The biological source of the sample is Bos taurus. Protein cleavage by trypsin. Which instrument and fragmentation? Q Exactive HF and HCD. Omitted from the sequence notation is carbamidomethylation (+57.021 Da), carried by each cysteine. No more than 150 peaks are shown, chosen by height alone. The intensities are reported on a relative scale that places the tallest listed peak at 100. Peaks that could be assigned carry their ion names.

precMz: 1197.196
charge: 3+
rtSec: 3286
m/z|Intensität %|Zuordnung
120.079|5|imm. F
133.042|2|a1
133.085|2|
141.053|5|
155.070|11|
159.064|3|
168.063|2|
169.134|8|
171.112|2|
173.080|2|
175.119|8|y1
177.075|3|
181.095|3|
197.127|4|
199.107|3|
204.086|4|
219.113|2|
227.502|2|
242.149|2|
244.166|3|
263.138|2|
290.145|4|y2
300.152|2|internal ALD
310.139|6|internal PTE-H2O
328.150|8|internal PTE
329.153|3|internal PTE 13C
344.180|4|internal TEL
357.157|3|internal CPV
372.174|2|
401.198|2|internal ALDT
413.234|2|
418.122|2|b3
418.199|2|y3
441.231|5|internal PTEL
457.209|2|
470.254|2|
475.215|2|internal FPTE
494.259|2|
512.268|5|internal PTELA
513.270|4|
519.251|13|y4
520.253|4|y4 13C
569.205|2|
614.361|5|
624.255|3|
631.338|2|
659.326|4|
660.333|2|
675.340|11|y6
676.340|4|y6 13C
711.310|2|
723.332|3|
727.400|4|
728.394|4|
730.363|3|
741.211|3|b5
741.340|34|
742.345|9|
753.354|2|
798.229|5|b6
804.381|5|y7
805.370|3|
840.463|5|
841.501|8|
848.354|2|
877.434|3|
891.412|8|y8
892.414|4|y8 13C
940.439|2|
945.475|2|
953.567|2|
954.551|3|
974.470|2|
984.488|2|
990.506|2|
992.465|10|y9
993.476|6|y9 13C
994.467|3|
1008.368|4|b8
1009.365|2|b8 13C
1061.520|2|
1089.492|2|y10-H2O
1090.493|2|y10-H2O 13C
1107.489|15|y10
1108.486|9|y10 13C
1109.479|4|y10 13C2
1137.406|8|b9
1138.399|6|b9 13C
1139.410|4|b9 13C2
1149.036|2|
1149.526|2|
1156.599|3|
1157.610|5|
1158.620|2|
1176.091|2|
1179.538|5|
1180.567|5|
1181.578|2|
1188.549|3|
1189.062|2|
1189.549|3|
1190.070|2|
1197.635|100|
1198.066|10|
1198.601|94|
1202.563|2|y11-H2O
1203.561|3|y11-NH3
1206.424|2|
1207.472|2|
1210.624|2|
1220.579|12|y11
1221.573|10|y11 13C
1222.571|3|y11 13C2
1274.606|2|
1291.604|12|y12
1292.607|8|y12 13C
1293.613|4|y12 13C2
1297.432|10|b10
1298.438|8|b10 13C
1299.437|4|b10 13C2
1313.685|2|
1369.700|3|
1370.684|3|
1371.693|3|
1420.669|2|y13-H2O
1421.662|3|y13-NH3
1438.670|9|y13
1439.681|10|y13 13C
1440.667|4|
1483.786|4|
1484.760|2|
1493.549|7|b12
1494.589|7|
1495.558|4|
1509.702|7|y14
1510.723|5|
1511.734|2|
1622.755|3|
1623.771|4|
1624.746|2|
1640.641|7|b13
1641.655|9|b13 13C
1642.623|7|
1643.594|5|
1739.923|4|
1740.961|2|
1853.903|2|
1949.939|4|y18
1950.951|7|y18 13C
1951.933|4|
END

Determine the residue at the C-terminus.
Arginine, i.e. R.

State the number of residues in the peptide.
Peptide length = 31 residues.

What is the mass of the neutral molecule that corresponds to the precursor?
Taking the proton mass 1.00728 off the m/z and then multiplying by 3 gives 3588.566 Da.

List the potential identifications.
CPCCYGPLECPVFPTELAFALDTSEGVTQDR (confidence 99%)

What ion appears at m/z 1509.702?
You are looking at y14 at m/z 1509.702, which corresponds to the last 14 residues (AFALDTSEGVTQDR), charge 1+.

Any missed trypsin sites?
Zero.